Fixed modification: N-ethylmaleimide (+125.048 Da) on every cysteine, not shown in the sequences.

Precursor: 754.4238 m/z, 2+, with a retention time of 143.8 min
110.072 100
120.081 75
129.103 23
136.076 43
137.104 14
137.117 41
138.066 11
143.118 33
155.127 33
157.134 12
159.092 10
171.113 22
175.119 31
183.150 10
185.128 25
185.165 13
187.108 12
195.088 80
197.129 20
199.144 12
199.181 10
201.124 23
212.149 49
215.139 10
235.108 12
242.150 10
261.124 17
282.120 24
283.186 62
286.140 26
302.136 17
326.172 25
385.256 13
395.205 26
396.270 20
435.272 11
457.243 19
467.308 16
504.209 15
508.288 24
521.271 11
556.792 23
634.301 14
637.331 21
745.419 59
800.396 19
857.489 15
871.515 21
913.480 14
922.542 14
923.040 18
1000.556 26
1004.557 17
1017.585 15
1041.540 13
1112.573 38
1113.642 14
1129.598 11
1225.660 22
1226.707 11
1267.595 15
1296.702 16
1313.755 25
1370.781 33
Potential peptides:
  HGSLLEYLQAIAGK[Label:13C(6)15N(2)] (0.99)
Molecular formula: C62[13C]6H110N16[15N]2O20
Mass error: +3.0 ppm
Matched intensity: 63%
Cleavages seen: 13 of 13
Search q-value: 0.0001
From protein: Tyrosine-protein kinase Src42A (Src42A, Q9V9J3)
Taxon: Drosophila melanogaster
Precursor neutral mass: 1506.833 Da
Order not fixed by the main ion series: none
Peak identities: 110.072 is imm(H), 136.076 is imm(Y), 137.117 is y1-H2O, 155.127 is y1, 157.134 is int. AI-CO, 185.128 is int. AI, 195.088 is b2, 201.124 is int. SL, 212.149 is y2, 242.150 is int. LQ, 282.120 is b3, 283.186 is y3, 395.205 is b4, 396.270 is y4, 457.243 is b8^2, 467.308 is y5, 508.288 is b5, 521.271 is b9^2, 556.792 is b10^2, 637.331 is b6, 745.419 is parent-H2O^2, 800.396 is b7, 871.515 is y8, 913.480 is b8, 1000.556 is y9, 1041.540 is b9, 1112.573 is b10, 1113.642 is y10, 1225.660 is b11, 1296.702 is b12, 1313.755 is y12, 1370.781 is y13

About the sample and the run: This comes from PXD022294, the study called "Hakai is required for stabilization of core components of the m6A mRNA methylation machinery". Sample: Drosophila melanogaster. Recorded for this sample: strain: S2R+; material: cells; silac mix: Hakai knockdown (heavy) vs lacZ control knockdown (light), forward. Proteins were subjected to digestion with trypsin. Instrument: Q Exactive Plus, HCD.